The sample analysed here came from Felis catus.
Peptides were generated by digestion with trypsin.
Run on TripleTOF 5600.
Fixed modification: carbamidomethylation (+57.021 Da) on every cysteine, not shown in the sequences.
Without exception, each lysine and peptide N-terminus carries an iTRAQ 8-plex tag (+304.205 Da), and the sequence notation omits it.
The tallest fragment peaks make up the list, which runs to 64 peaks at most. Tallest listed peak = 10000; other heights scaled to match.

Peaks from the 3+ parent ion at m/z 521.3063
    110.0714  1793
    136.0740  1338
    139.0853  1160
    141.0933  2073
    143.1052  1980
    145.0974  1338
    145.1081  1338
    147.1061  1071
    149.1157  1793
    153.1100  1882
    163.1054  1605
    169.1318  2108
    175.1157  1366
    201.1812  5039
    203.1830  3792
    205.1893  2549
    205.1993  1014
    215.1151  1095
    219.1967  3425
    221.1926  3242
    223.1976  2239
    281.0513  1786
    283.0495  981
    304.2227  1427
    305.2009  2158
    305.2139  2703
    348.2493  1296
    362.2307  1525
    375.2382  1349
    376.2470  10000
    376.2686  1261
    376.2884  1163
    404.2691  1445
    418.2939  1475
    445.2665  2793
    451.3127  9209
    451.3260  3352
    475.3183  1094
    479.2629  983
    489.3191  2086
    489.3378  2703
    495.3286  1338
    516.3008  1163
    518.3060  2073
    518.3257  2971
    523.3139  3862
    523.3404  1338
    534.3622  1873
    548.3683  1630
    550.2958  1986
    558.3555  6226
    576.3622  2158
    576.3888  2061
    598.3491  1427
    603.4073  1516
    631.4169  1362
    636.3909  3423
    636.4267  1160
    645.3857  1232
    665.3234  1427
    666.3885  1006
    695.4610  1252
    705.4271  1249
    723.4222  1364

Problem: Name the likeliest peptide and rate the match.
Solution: ALSFIQM[Oxidation]K
Chance of being right: 90%

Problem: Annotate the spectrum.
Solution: 348.2493 -> a1; 376.2470 -> b1; 451.3127 -> y1; 489.3378 -> b2; 548.3683 -> a3; 558.3555 -> b3-H2O; 576.3622 -> b3; 598.3491 -> y2; 705.4271 -> b4-H2O; 723.4222 -> b4

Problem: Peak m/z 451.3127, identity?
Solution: You are looking at y1 at m/z 451.3127, which corresponds to the last residue (K), charge 1+.

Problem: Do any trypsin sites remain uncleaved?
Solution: No missed sites.

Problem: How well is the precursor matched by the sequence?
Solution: m/z (calc) = 521.3126; error = -12.0 ppm.

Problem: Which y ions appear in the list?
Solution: y1 and y2.